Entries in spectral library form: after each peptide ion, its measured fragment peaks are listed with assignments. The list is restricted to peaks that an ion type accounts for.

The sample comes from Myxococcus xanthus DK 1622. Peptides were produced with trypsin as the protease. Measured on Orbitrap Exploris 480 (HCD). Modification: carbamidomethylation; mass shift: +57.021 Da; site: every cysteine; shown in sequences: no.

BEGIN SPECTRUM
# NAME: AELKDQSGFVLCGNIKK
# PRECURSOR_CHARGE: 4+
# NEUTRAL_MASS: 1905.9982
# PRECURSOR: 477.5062
719.387, Intensität 1000 <y6>
832.471, Intensität 754 <y7>
559.358, Intensität 415 <y5>
416.739, Intensität 347 <y7++>
360.199, Intensität 250 <y6++>
466.277, Intensität 207 <y8++>
569.646, Intensität 185 <y15+++>
931.546, Intensität 184 <y8>
275.208, Intensität 166 <y2>
332.104, Intensität 151 <internal CGN>
733.380, Intensität 147 <y13++>
829.409, Intensität 126 <b8>
417.249, Intensität 120 <internal GFVL>
976.474, Intensität 109 <b9>
351.690, Intensität 104 <y6-NH3++>
445.186, Intensität 99 <internal LCGN>
788.422, Intensität 92 <y14-H2O++>
568.315, Intensität 89 <y10++>
685.355, Intensität 87 <b6>
657.354, Intensität 86 <a6>
667.343, Intensität 71 <b6-H2O>
END SPECTRUM
Match probability: 0.99

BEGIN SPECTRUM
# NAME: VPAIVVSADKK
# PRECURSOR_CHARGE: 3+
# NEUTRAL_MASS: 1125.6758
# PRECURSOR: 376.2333
548.304, Intensität 1000 <y5>
381.250, Intensität 939 <b4>
343.209, Intensität 664 <y10+++>
282.181, Intensität 552 <internal PAI>
746.442, Intensität 508 <y7>
647.372, Intensität 499 <y6>
275.208, Intensität 489 <y2>
514.312, Intensität 473 <y10++>
480.319, Intensität 377 <b5>
353.255, Intensität 337 <a4>
859.526, Intensität 329 <y8>
461.271, Intensität 225 <y4>
274.655, Intensität 209 <y5++>
930.566, Intensität 183 <y9>
390.235, Intensität 161 <y3>
268.165, Intensität 160 <b3>
452.324, Intensität 125 <a5>
402.200, Intensität 81 <internal SADK>
465.783, Intensität 78 <y9++>
430.266, Intensität 70 <y8++>
284.197, Intensität 64 <internal AIV>
257.198, Intensität 44 <y2-H2O>
END SPECTRUM
Match probability: 0.99

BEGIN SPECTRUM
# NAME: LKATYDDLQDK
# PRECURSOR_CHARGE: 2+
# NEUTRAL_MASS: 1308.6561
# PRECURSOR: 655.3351
1068.484, Intensität 1000 <y9>
598.793, Intensität 340 <y10++>
997.451, Intensität 306 <y8>
896.400, Intensität 183 <y7>
646.336, Intensität 111 <precursor-H2O++>
503.283, Intensität 109 <y4>
733.335, Intensität 103 <y6>
1050.476, Intensität 75 <y9-H2O>
313.224, Intensität 74 <b3>
262.140, Intensität 74 <y2>
646.825, Intensität 69 <precursor-NH3++>
390.199, Intensität 61 <y3>
618.305, Intensität 60 <y5>
590.279, Intensität 60 <y10-NH3++>
807.386, Intensität 52 <b7>
295.213, Intensität 37 <b3-H2O>
589.792, Intensität 35 <y10-H2O++>
1163.559, Intensität 28 <b10>
692.367, Intensität 26 <b6>
373.174, Intensität 25 <y3-NH3>
1196.593, Intensität 23 <y10>
372.187, Intensität 22 <y3-H2O>
920.486, Intensität 21 <b8>
979.448, Intensität 21 <y8-H2O>
601.291, Intensität 17 <y5-NH3>
396.261, Intensität 16 <b4-H2O>
414.273, Intensität 16 <b4>
789.369, Intensität 14 <b7-H2O>
END SPECTRUM
Match probability: 0.99

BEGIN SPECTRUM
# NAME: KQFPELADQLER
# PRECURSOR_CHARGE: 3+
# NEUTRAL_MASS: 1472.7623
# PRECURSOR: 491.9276
660.332, Intensität 1000 <y5>
630.326, Intensität 978 <b5>
731.369, Intensität 752 <y6>
743.414, Intensität 526 <b6>
545.305, Intensität 525 <y4>
417.246, Intensität 451 <y3>
404.230, Intensität 333 <b3>
304.162, Intensität 252 <y2>
528.279, Intensität 238 <y4-NH3>
844.451, Intensität 158 <y7>
814.449, Intensität 108 <b7>
340.188, Intensität 106 <internal PEL>
264.150, Intensität 106 <y4-H2O++>
386.221, Intensität 87 <b3-H2O>
322.155, Intensität 83 <y5-NH3++>
315.665, Intensität 80 <b5++>
387.203, Intensität 79 <b3-NH3>
643.305, Intensität 78 <y5-NH3>
714.354, Intensität 77 <y6-NH3>
713.355, Intensität 73 <y6-H2O>
526.250, Intensität 65 <internal PELAD>
501.284, Intensität 63 <b4>
613.301, Intensität 62 <b5-NH3>
527.294, Intensität 61 <y4-H2O>
251.148, Intensität 59 <b4++>
602.334, Intensität 57 <a5>
726.394, Intensität 57 <b6-NH3>
315.131, Intensität 51 <internal ADQ>
725.403, Intensität 49 <b6-H2O>
257.162, Intensität 47 <b2>
535.780, Intensität 46 <y9++>
374.171, Intensität 45 <internal FPE>
612.316, Intensität 41 <b5-H2O>
642.324, Intensität 40 <y5-H2O>
929.479, Intensität 40 <b8>
973.506, Intensität 38 <y8>
372.209, Intensität 37 <b6++>
1057.537, Intensität 35 <b9>
287.136, Intensität 35 <y2-NH3>
300.158, Intensität 31 <internal LAD>
400.223, Intensität 30 <y3-NH3>
286.148, Intensität 28 <y2-H2O>
330.669, Intensität 27 <y5++>
465.245, Intensität 24 <b8++>
END SPECTRUM
Match probability: 0.99

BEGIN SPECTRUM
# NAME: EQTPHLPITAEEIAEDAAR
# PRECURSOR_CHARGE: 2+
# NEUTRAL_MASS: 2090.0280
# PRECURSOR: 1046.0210
1385.692, Intensität 1000 <y13>
1037.020, Intensität 784 <precursor-H2O++>
866.953, Intensität 361 <y16++>
706.350, Intensität 329 <b6>
688.342, Intensität 154 <b6-H2O>
678.361, Intensität 117 <a6>
593.265, Intensität 103 <b5>
1498.780, Intensität 102 <y14>
317.193, Intensität 95 <y3>
575.261, Intensität 76 <b5-H2O>
1175.552, Intensität 75 <y11>
917.482, Intensität 65 <y17++>
502.230, Intensität 52 <y9++>
348.205, Intensität 48 <internal PHL>
1733.910, Intensität 48 <y16 isotope>
1774.865, Intensität 40 <b16>
432.213, Intensität 38 <y4>
818.425, Intensität 38 <y15++>
1732.909, Intensität 37 <y16>
874.414, Intensität 33 <y8>
END SPECTRUM
Match probability: 0.99

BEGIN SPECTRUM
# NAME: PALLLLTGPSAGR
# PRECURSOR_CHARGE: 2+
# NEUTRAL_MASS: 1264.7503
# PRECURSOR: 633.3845
645.332, Intensität 1000 <y7>
871.501, Intensität 796 <y9>
282.181, Intensität 754 <b3>
395.266, Intensität 527 <b4>
544.283, Intensität 509 <y6>
984.586, Intensität 451 <y10>
303.177, Intensität 419 <y3>
508.349, Intensität 410 <b5>
367.272, Intensität 267 <a4>
1097.661, Intensität 169 <y11>
487.262, Intensität 164 <y5>
621.433, Intensität 159 <b6>
480.354, Intensität 86 <a5>
1168.711, Intensität 85 <y12>
END SPECTRUM
Match probability: 0.99